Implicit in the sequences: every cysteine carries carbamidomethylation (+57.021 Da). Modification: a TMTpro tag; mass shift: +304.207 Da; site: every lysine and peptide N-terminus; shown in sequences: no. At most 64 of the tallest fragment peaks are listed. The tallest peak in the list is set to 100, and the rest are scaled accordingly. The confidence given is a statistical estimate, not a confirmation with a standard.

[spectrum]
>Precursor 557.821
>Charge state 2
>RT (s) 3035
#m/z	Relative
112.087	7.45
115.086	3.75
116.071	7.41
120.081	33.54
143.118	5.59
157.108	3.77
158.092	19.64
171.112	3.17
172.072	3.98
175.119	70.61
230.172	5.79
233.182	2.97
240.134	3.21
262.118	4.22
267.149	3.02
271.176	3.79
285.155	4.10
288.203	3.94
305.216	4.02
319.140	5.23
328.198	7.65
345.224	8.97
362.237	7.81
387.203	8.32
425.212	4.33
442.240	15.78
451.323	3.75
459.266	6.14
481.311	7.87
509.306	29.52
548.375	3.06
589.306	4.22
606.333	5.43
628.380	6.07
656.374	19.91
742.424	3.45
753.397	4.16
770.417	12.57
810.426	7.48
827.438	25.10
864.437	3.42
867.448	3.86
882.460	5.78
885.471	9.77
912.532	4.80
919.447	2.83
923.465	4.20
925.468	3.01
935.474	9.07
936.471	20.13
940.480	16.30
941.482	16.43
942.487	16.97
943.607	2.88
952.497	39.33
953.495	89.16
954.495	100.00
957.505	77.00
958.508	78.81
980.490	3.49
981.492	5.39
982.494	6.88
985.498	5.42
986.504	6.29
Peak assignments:
175.119 → y1 +R
288.203 → y2 +L
345.224 → y3 +G
459.266 → y4 +N
606.333 → y5 +F
753.397 → y6 +F
362.237 → b1 +G
509.306 → b2 +F
656.374 → b3 +F
770.417 → b4 +N
827.438 → b5 +G
157.108 → y1-H2O
158.092 → y1-NH3
271.176 → y2-NH3
328.198 → y3-NH3
442.240 → y4-NH3
589.306 → y5-NH3
481.311 → a2
628.380 → a3
742.424 → a4
285.155 → int(NGL)
319.140 → int(FNG)
112.087 → R-NH3 immonium
120.081 → F immonium
305.216 → whole tag
Possible peptides:
1. GFFNGLR | confident, 99%
Molecular formula: C46[13C]7H80N12[15N]2O12 | Calculated mass: 1113.6256 Da | Bonds covered: 6 of 6 | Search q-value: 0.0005 | Protein match: Dehydrogenase/reductase SDR family member 7 (DHRS7, Q9Y394) | Organism: Homo sapiens

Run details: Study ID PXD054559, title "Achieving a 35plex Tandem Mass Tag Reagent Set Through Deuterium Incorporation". Sample from Homo sapiens. Recorded for this sample: material: cells. The proteins underwent trypsin digestion. Fragmentation was carried out by HCD.